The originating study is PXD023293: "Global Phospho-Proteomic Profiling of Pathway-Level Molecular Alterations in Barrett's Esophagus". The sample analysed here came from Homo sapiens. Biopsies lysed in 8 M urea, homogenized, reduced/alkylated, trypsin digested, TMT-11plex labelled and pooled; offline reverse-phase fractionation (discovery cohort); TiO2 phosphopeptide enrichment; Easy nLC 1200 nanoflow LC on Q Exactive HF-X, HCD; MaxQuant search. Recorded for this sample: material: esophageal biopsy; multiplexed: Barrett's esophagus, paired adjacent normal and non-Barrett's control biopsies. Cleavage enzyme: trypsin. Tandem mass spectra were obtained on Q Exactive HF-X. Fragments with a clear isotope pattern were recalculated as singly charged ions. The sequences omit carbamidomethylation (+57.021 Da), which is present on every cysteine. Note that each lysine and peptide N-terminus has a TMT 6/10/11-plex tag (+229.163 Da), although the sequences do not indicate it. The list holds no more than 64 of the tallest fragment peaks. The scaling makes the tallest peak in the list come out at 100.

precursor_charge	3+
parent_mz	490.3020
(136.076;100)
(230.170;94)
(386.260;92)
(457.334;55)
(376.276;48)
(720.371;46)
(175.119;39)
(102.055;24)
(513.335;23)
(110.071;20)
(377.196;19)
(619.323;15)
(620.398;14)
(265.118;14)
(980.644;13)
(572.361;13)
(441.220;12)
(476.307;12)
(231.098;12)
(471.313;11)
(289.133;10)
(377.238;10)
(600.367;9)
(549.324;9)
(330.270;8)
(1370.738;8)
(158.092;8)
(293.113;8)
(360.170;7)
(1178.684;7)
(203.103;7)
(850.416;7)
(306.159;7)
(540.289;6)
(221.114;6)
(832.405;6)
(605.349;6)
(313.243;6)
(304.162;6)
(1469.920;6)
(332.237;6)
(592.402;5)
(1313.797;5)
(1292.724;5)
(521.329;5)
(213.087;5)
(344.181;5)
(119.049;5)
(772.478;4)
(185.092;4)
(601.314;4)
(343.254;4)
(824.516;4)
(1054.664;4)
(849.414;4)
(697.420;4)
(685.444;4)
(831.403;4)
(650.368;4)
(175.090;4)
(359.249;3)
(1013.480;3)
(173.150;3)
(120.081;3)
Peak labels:
tag ion 230.17
y1 376.28
y2 513.34
immonium H 110.07
b3 572.36
b2 471.31
y3 600.37
b5 772.48
b1 343.25
y4 697.42
b4 685.44
y1-NH3 359.25
Interpretation: LQTLSPSHK [almost certain]
Mods: only the fixed ones
Molecular formula: C60[13C]8H115N15[15N]2O18
Calculated monoisotopic mass: 1467.8815 Da
Matched intensity: 26%
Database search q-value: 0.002
Protein match: Zinc finger C2HC domain-containing protein 1A (ZC2HC1A, Q96GY0)
Species: Homo sapiens
Order not fixed by the main ion series: none